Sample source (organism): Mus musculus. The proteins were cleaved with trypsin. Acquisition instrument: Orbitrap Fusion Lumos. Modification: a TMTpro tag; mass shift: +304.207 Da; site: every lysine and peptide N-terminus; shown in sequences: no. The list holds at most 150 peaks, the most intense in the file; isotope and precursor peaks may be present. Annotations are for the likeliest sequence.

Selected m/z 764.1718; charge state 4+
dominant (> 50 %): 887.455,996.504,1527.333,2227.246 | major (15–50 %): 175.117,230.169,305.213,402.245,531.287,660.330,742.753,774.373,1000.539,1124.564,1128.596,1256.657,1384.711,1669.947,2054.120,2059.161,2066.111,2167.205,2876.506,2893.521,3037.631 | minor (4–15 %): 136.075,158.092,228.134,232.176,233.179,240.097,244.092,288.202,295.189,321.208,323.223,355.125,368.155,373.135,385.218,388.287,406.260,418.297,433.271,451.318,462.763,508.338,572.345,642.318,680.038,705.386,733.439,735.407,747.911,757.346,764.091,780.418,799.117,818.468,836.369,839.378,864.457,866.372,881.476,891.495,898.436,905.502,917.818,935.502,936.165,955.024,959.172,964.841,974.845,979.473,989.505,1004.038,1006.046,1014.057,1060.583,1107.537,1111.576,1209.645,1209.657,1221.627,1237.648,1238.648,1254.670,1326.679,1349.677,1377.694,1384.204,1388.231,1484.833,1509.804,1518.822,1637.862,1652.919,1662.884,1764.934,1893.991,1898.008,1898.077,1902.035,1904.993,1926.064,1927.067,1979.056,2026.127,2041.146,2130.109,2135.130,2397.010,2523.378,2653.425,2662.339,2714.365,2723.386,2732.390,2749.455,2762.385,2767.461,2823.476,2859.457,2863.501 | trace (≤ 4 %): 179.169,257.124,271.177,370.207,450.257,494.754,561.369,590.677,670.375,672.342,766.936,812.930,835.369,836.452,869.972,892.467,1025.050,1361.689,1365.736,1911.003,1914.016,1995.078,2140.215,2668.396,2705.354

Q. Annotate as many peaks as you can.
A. y1 (175.117); y2 (288.202); y3 (402.245); y4 (531.287); y5 (660.330); y6 (774.373); y7 (887.455); y8 (1000.539); y9 (1128.596); y10 (1256.657); y11 (1384.711); b1 (433.271); b2^2 (295.189); b4 (881.476); b5 (996.504); b6 (1124.564); b7 (1237.648); b8 (1669.947); b10 (1926.064); b11 (2054.120); b12 (2167.205); b15 (2523.378); y1-NH3 (158.092); y2-NH3 (271.177); y3-NH3 (385.218); y5-H2O (642.318); y6-NH3 (757.346); y9-NH3 (1111.576); y10-H2O (1238.648); y14-NH3 (2041.146); b2-NH3 (572.345); b3-NH3 (735.407); b4-NH3 (864.457); b5-NH3 (979.473); b6-NH3 (1107.537); b8-NH3 (1652.919); b10-NH3^2 (955.024); b17-NH3 (2749.455); a7 (1209.645); a10 (1898.077); a11 (2026.127); precursor^2 (1527.333); int. LN (228.134); int. DQ (244.092); int. QQ (257.124); int. EDQ-H2O (355.125); int. QQL (370.207); int. EDQ (373.135); int. KQ (561.369); imm. Y (136.075); tag ion (305.213); b10 iso1 (1927.067)

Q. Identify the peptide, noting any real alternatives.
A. QRYEDQLKQQQLLNEENLR, probability 0.99

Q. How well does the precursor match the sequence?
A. Computed m/z 764.1710, giving +1.0 ppm error.

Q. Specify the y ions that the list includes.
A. y1, y2, y3, y4, y5, y6, y7, y8, y9, y10 and y11.